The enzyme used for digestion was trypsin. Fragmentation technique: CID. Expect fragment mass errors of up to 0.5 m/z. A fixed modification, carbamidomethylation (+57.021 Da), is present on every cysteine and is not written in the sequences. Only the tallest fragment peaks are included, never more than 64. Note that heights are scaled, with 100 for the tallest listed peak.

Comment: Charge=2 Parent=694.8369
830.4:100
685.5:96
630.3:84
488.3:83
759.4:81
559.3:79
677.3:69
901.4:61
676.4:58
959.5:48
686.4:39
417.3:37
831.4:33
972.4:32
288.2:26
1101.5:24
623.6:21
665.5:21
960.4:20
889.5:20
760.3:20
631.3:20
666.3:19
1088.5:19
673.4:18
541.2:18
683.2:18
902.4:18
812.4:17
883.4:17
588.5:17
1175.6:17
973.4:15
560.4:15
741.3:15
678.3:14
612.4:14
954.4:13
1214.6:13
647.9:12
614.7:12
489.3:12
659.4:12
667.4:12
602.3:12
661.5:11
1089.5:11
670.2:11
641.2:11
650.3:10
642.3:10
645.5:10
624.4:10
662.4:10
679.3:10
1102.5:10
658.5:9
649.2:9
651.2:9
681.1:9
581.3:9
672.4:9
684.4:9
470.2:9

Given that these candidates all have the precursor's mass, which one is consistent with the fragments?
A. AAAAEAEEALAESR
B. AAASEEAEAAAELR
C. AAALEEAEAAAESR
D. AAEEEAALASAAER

Choice B, AAASEEAEAAAELR. Match counts for b and y ions: 7 for A, 17 for B, 5 for C and 5 for D.

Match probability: 99%
Annotated peaks: y(2) = 288.2, y(3) = 417.3, y(4) = 488.3, y(5) = 559.3, y(7) = 759.4, y(9) = 959.5, y(10) = 1088.5, y(11) = 1175.6, y(11)++ = 588.5, y(13)++ = 659.4, b(10) = 901.4, b(11) = 972.4, b(12) = 1101.5, b(13) = 1214.6, y(6)-H2O = 612.4, b(6)-H2O = 541.2, b(8)-H2O = 741.3, b(9)-H2O = 812.4, b(10)-H2O = 883.4, b(11)-H2O = 954.4, a(7) = 602.3, y(6) or b(7) = 630.3, y(8) or b(9) = 830.4, prec-H2O++ = 685.5, y(4) isotope = 489.3, y(5) isotope = 560.4, y(7) isotope = 760.3, b(10) isotope = 902.4, y(9) isotope = 960.4, b(11) isotope = 973.4, y(10) isotope = 1089.5, b(12) isotope = 1102.5